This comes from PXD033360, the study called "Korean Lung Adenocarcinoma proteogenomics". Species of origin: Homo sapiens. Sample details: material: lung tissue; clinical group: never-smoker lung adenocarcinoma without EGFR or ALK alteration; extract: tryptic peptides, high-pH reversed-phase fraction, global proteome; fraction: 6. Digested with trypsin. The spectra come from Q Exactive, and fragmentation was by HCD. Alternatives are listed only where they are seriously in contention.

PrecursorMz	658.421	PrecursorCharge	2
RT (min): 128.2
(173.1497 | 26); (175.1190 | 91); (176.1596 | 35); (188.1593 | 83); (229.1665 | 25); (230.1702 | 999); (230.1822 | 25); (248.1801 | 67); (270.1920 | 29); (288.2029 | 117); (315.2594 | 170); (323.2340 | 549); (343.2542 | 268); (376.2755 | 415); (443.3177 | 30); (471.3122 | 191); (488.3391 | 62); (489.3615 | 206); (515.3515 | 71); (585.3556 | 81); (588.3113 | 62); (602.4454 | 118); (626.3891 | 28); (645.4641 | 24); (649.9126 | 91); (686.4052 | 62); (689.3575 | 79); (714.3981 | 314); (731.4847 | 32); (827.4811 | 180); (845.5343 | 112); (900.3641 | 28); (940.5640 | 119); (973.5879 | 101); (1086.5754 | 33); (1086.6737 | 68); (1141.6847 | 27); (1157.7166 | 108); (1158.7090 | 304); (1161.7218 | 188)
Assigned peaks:
- y1, 376.2755
- y2, 489.3615
- y3, 602.4454
- y4, 731.4847
- y5, 845.5343
- y6, 973.5879
- b1, 343.2542
- b2, 471.3122
- b3, 585.3556
- b4, 714.3981
- b5, 827.4811
- b6, 940.5640
- a1, 315.2594
- a2, 443.3177
- a4, 686.4052
- parent-NH3²⁺, 649.9126
- cleaved tag, 230.1702
Proposed sequence: [TMT6plex]-LQNEILK[TMT6plex] - very strong
PTMs: a TMT 6/10/11-plex tag on the N-terminus and a TMT 6/10/11-plex tag on K7
Share of listed intensity explained: 62%
Bond coverage: 6 of 6
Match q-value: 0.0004
Order taken from the database: none